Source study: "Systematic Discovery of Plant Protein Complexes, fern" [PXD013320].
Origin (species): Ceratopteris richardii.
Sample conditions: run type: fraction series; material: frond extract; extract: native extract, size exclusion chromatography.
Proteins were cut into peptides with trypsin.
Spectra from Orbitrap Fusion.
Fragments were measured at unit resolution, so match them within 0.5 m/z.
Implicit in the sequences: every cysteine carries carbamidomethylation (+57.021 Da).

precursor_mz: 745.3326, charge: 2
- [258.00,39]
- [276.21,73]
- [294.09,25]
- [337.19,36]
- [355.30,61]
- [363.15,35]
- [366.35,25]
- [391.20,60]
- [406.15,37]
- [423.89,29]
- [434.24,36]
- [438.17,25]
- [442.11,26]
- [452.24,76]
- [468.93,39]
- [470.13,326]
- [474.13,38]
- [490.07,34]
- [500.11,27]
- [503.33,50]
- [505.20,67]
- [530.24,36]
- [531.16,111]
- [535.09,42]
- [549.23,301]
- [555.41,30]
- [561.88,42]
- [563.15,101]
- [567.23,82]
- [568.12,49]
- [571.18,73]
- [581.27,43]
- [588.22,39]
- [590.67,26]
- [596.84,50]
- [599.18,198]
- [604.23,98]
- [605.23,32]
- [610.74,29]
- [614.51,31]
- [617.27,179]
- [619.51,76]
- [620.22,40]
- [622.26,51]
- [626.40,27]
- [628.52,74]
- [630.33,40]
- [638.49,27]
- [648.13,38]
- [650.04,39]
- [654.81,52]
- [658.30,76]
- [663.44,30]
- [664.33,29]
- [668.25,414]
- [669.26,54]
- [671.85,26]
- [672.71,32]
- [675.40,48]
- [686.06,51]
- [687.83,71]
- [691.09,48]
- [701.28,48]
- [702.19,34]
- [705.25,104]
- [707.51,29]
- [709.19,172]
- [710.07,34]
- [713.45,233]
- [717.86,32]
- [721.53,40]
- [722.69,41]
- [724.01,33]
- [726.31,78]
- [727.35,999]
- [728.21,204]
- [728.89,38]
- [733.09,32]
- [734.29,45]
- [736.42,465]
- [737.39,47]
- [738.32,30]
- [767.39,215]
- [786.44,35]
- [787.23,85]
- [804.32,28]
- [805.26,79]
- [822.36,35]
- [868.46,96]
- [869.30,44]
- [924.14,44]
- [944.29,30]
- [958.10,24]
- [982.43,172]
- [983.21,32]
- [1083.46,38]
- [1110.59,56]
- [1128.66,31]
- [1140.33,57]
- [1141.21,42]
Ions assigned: [(276.21, "y2 +TR"), (363.15, "y3 +S"), (567.23, "y5 +GM(ox)"), (668.25, "y6 +T"), (767.39, "y7 +V"), (868.46, "y8 +T"), (982.43, "y9 +N"), (1083.46, "y10 +T"), (622.26, "b6"), (822.36, "b8 +TV"), (549.23, "y5-18"), (604.23, "b6-18"), (705.25, "b7-18"), (804.32, "b8-18"), (736.42, "precursor-18^2+"), (669.26, "y6 13C"), (869.30, "y8 13C")]
Interpretation: YADGTNTVTGM(ox)STR
Estimated probability: 0.99
Other candidates: -
Modified residues: oxidation on M11
Chemical formula: C59H96N18O25S
Calculated mass: 1488.6515 Da
Explained intensity: 29%
Cleavages seen: 8 of 13
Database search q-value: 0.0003
Taxon: Ceratopteris richardii
Precursor neutral mass: 1488.651 Da
Order not fixed by the main ion series: Y1-G4, G10-M11, T13-R14